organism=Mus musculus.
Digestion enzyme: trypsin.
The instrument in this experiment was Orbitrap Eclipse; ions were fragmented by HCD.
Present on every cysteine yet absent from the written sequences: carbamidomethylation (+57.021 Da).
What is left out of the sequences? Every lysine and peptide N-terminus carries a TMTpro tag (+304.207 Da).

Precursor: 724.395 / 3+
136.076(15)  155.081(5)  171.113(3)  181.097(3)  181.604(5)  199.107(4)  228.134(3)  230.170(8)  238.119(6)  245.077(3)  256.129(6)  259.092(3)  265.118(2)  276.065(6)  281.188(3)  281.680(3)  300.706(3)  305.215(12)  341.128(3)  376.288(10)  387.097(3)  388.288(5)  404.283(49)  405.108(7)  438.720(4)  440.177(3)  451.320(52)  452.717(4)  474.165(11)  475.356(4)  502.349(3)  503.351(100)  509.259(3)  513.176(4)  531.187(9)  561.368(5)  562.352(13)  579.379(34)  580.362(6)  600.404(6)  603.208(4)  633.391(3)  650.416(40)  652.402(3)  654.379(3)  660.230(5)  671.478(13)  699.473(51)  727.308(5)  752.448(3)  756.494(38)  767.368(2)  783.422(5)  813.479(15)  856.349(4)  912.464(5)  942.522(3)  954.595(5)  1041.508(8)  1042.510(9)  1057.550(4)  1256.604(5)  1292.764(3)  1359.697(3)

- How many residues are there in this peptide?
  Number of residues: 14.

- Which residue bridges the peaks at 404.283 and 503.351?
  Taking the difference yields 99.068, in agreement with valine (V), residue mass 99.068.

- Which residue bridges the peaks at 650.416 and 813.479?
  A residue mass of 163.063, that of tyrosine (Y), matches the observed gap of 163.063.

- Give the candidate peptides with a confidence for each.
  VVPVGPTCDEYAQK (prob. 0.99)

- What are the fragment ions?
  136.076 [Y immonium]; 155.081 [int(GP)]; 171.113 [int(PT-CO)]; 181.097 [int(PT-H2O)]; 199.107 [int(PT)]; 238.119 [int(GPT-H2O)]; 245.077 [int(DE)]; 256.129 [int(GPT)]; 276.065 [int(CD)]; 281.680 [y2-NH3^2]; 305.215 [whole tag]; 376.288 [a1]; 387.097 [int(CDE-H2O)]; 404.283 [b1]; 405.108 [int(CDE)]; 451.320 [y1]; 474.165 [int(PTCD)]; 475.356 [a2]; 503.351 [b2]; 561.368 [y2-H2O]; 562.352 [y2-NH3]; 579.379 [y2]; 600.404 [b3]; 603.208 [int(PTCDE)]; 633.391 [y3-NH3]; 650.416 [y3]; 671.478 [a4]; 699.473 [b4]; 756.494 [b5]; 813.479 [y4]; 942.522 [y5]; 954.595 [b7]; 1057.550 [y6]

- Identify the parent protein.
  Threonine--tRNA ligase 1, cytoplasmic (Tars1, Q9D0R2), residues 622 to 635.

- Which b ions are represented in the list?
  b1, b2, b3, b4, b5 and b7.

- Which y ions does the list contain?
  y1, y2, y3, y4, y5 and y6.

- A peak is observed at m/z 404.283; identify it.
  The peak at m/z 404.283 comes from b1, that is, the first residue (V), charge 1+.